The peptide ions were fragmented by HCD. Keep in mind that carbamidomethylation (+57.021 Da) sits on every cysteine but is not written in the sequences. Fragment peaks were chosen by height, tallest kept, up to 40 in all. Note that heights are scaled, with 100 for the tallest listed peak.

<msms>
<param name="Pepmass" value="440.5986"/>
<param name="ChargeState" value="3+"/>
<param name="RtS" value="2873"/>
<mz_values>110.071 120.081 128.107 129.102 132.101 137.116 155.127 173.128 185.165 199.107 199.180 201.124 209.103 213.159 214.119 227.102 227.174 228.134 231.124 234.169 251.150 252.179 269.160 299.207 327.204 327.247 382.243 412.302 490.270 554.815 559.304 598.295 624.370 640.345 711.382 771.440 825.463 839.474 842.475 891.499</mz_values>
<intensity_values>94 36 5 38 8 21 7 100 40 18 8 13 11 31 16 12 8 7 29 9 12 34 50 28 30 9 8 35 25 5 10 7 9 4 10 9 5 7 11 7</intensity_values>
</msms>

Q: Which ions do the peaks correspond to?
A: 132.101 = y1 | 269.160 = y2 | 382.243 = y3 | 624.370 = y5 | 771.440 = y6 | 842.475 = y7 | 490.270 = y8(2+) | 213.159 = b2 | 825.463 = b7 | 251.150 = y2-H2O | 185.165 = a2 | 110.071 = Imm-H | 120.081 = Imm-F

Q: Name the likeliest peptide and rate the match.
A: IVKHAFEIIHL
Confidence: 99%
Lower-ranked matches: n/a

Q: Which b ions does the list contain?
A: b2 and b7.